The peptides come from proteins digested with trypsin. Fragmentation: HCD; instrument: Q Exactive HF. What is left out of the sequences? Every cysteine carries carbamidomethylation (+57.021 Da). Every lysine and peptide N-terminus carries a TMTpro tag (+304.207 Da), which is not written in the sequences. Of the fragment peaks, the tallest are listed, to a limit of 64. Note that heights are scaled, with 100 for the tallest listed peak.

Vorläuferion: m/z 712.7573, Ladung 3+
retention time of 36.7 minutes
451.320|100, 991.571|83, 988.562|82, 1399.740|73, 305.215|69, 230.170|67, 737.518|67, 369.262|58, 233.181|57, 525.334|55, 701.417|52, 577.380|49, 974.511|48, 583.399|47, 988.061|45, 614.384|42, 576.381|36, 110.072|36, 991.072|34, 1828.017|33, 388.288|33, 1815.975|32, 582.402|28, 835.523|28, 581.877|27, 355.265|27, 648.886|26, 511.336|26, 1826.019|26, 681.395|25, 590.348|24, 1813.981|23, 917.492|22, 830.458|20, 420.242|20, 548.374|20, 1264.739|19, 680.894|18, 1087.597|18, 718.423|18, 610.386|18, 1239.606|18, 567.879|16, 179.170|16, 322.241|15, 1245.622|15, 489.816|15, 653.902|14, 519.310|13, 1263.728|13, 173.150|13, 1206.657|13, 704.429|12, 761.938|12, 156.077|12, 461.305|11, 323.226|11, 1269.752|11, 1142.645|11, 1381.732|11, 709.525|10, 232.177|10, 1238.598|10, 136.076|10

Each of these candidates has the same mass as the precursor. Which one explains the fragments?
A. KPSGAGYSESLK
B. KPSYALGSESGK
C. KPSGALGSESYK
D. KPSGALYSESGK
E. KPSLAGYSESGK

C fits best.

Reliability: very strong
Marked peaks: 136.076 -> imm(Y), 305.215 -> cleaved tag, 369.262 -> b1^2, 451.320 -> y1, 461.305 -> b3^2, 489.816 -> b4^2, 525.334 -> b5^2, 581.877 -> b6^2, 610.386 -> b7^2, 614.384 -> y2, 653.902 -> b8^2, 701.417 -> y3, 709.525 -> a1, 718.423 -> b9^2, 737.518 -> b1, 761.938 -> b10^2, 830.458 -> y4, 917.492 -> y5, 974.511 -> y6, 1087.597 -> y7, 1381.732 -> y11-18, 1399.740 -> y11